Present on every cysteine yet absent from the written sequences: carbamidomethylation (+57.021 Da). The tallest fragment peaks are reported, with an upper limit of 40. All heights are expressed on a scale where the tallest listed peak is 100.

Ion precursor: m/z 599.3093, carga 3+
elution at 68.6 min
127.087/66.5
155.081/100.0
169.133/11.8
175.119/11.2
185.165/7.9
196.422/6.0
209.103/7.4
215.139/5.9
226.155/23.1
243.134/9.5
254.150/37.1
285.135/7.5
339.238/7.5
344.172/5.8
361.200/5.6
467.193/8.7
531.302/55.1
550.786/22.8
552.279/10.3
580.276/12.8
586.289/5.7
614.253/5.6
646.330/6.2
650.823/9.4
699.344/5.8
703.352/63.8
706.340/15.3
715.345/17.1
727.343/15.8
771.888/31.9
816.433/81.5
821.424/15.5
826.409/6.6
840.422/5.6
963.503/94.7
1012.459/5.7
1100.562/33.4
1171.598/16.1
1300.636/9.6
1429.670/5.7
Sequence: GPVIEEAHFLGDGLWR (0.99)
Modifications: none | Precursor mass error: +0.4 ppm | Share of listed intensity explained: 87% | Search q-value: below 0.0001 | Protein's organism: Sordaria macrospora | Observed mass: 1794.906 Da
Labelled peaks:
y1 175.119
y2 361.200
y4 531.302
y5 646.330
y6 703.352
y7 816.433
y8 963.503
y9 1100.562
y9(2+) 550.786
y10 1171.598
y11 1300.636
y11(2+) 650.823
y12 1429.670
y12(2+) 715.345
y13(2+) 771.888
y14(2+) 821.424
b2 155.081
b3 254.150
y2-NH3 344.172
y12-H2O(2+) 706.340
a2 127.087
a3 226.155
int(AH) 209.103
int(IE-CO) 215.139
int(IE) 243.134
int(HF) 285.135

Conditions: The origin of the sample is Sordaria macrospora. The sample: strain: R19027 (wild type); genotype: wild type; genome: PRJNA391581; material: mycelium; time: 7 days; medium: BMM liquid medium; method: trypsin digestion, pH 8. The sample was digested using trypsin.